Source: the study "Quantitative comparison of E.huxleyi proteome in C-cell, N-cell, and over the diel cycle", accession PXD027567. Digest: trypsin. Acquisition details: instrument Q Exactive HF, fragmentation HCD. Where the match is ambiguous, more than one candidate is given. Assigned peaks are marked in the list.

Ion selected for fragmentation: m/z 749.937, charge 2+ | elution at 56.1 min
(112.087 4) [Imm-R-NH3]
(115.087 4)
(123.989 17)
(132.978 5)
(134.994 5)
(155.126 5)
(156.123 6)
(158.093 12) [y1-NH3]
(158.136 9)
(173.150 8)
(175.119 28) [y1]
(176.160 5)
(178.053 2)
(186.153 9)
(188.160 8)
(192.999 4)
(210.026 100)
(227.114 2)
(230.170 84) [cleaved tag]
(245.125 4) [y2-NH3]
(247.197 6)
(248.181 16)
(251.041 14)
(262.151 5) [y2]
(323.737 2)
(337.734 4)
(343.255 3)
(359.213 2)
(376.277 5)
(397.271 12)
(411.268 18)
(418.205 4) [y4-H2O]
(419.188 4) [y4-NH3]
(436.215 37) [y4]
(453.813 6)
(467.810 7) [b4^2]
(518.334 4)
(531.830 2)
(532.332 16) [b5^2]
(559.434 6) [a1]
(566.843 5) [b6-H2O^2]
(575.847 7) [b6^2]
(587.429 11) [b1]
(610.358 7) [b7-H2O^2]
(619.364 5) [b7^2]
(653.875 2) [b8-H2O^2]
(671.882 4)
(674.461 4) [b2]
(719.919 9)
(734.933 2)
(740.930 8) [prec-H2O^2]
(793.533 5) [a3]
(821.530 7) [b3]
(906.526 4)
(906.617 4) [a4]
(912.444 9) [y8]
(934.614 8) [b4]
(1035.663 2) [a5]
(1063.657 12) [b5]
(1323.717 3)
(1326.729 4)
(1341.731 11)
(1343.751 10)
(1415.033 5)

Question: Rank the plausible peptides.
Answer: (tmt)-K(tmt)SFLESSSR
Confidence in the match: 0.99

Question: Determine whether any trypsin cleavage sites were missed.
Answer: The peptide has 1, after K1.

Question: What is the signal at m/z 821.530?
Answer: For m/z 821.530, the assignment is b3: the first 3 residues (KSF), charge 1+.

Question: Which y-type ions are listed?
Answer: y1, y2, y4 and y8.

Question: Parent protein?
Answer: Uncharacterized protein (EMIHUDRAFT_437557, R1DS80), residues 112 to 120; it is shared, with other genes numbering 1.